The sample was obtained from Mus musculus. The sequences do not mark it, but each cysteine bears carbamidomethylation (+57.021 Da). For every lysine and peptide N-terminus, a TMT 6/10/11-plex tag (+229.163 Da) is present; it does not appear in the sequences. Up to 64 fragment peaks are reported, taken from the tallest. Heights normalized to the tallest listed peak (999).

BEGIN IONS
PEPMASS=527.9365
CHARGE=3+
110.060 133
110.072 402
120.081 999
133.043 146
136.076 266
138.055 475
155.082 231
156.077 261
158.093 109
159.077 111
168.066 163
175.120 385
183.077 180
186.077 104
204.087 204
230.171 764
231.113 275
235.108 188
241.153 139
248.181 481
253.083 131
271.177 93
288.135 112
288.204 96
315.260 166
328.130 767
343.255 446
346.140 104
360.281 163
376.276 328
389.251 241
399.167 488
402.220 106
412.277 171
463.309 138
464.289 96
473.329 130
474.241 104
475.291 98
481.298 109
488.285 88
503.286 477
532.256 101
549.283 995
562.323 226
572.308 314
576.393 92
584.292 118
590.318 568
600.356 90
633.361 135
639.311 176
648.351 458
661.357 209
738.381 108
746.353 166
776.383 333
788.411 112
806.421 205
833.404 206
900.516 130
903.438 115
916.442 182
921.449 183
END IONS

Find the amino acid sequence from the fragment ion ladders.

The 3+ precursor ion, m/z 527.9365, has neutral mass 1580.788 Da.

y series (read from the C-terminus; start 19.018, water plus a proton):
y1 175.120: +156.102 = R
y2 288.204: +113.084 = L/I
y3 389.251: +101.047 = T
y4 549.283: +160.032 = C(+57.02)
y5 648.351: +99.068 = V
y7 806.421: +158.070 = a gap consistent with A + S, or G + T
y8 921.449: +115.028 = maybe D
Step from the final y ion to the whole peptide (MH+): 660.35 = a gap (residues unknown)

Here is the b series, read from the N-terminus and starting from a proton (1.007):
b1 343.255: +342.248 = L/I with the terminal +229.16
b2 503.286: +160.031 = C(+57.02)
b3 590.318: +87.032 = S
b4 661.357: +71.039 = A
b5 776.383: +115.026 = maybe D
b6 833.404: +57.021 = G

From b 833.404, y 648.351 and the neutral mass: 101.05 = T

Result: LCSA{115.026}GTVCTLR, incomplete where a mass is shown. Read L as L or I.

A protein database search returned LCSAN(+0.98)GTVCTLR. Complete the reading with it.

N(+0.98) accounts for the 115.026 gap (calc. 115.027).
Peptide mass: 1580.785 Da (calculated).

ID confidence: confident, 99%
Interpreted peaks:
y1 175.120
y2 288.204
y3 389.251
y4 549.283
y5 648.351
y7 806.421
y8 921.449
b1 343.255
b2 503.286
b3 590.318
b4 661.357
b5 776.383
b6 833.404
y1-NH3 158.093
y2-NH3 271.177
y4-NH3 532.256
y7-H2O 788.411
y8-H2O 903.438
b3-H2O 572.308
b7-H2O 916.442
a1 315.260
a2 475.291
a3 562.323
a4 633.361
int. VCTL 474.241
imm. C(cam) 133.043
intact tag 230.171